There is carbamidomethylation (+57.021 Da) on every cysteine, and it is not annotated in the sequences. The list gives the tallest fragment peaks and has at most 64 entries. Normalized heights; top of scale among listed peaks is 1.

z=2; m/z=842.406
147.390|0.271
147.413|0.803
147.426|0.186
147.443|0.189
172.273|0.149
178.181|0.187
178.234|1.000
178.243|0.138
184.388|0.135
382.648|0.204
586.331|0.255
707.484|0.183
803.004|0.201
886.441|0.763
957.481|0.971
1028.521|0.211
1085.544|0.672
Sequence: VEGGAGGAGAAGGADNPISR
Match probability: 90%
Also possible: nothing close
Modified residues: none
Theoretical neutral mass: 1682.7972 Da
Share of listed intensity explained: 44%
Cleavages seen: 5 of 19
Source protein: Double-stranded RNA-binding protein Staufen homolog 2 (LOC113496517, A0A7E5VTG6)
Location: 509-528
Residues the ladder does not order: V1-A8, G12-D15, N16-R20
Assigned peaks: y5 at 586.331, y9 at 886.441, y10 at 957.481, y11 at 1028.521, y12 at 1085.544

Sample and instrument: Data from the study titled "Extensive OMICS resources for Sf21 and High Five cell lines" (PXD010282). Species listed for the study: Spodoptera frugiperda and Trichoplusia ni. Recorded for this sample: strain: High Five; material: cells; extract: tryptic peptides, high pH reversed-phase prefractionated; method: MaxQuant Andromeda peak list, HCD FTMS. The peptides result from digestion with trypsin. Fragments with a clear isotope pattern were recalculated as singly charged ions.